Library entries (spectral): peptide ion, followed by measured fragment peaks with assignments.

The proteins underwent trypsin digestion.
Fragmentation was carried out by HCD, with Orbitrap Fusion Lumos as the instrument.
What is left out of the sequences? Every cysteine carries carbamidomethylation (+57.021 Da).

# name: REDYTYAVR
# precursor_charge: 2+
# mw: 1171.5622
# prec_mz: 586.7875
mz	I(rel)	Annotation
110.071	6.0
127.086	100.0
129.102	14.8
130.086	7.1
136.075	32.8	Imm-Y
142.110	4.0
147.112	16.7
156.076	8.9
175.118	12.2	y_1
178.263	43.2
214.118	40.5
223.107	4.1
225.098	4.1
243.109	5.4
260.196	22.2
265.118	18.7
274.154	35.0
293.112	5.4
302.149	14.4
314.146	4.6
327.180	4.2
327.202	79.3
331.234	5.0
373.280	13.4
389.181	4.3
395.264	5.0
401.177	14.5	b_3
412.291	8.5
421.181	7.8
429.172	4.2
434.191	4.0
440.285	16.2
445.277	7.1
456.701	10.2
487.324	5.7
500.207	7.6
554.777	4.3
555.276	8.9
562.281	4.2
563.785	30.4
577.287	5.7
577.785	12.0	prec-H2O++
578.275	33.4	prec-NH3++
611.249	4.2
629.251	4.0
669.366	7.9
704.358	10.4
716.283	15.1
724.337	6.7
772.398	16.4	y_6
783.409	10.8
870.441	65.5
879.345	8.8
887.420	4.1	y_7
899.388	5.1	b_7
906.453	4.1
912.395	6.6
970.462	5.7	a_8
998.455	11.3	b_8
1000.496	5.9
1003.505	9.2
1016.472	7.5	y_8
1017.507	46.2
1025.480	5.9
Probability: 0.99

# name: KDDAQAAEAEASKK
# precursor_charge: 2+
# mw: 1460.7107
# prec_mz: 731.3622
mz	I(rel)	Annotation
126.213	5.3
129.102	43.3	y_1-H2O
130.086	8.0	y_1-NH3
132.003	5.5
133.187	6.0
134.937	6.2
136.482	6.5
136.690	6.2
147.112	12.0	y_1
150.933	6.8
154.094	6.2
178.257	7.8
178.264	100.0
216.134	14.3	a_2
244.128	14.1	b_2
244.167	8.1
253.339	8.4
275.209	16.1	y_2
359.155	15.6	b_3
362.239	13.7	y_3
393.705	7.4
430.195	10.7	b_4
433.276	15.9	y_4
450.070	8.8
474.186	8.8
521.401	8.0
541.226	12.1	b_5-NH3
558.252	12.4	b_5
613.858	26.7
633.353	12.0	y_6
667.318	17.6	y_13++
722.357	33.0	prec-H2O++
722.854	34.1	prec-NH3++
757.611	10.1
762.397	11.2	y_7
829.371	17.0	b_8
833.436	24.2	y_8
904.471	44.1	y_9
968.324	8.4
1029.447	16.0	b_10
1032.525	18.9	y_10
1100.485	10.3	b_11
1103.561	10.7	y_11
1104.578	11.0
1187.512	18.0	b_12
1218.586	14.5	y_12
1315.612	15.6	b_13
1333.622	19.0	y_13
Probability: 0.99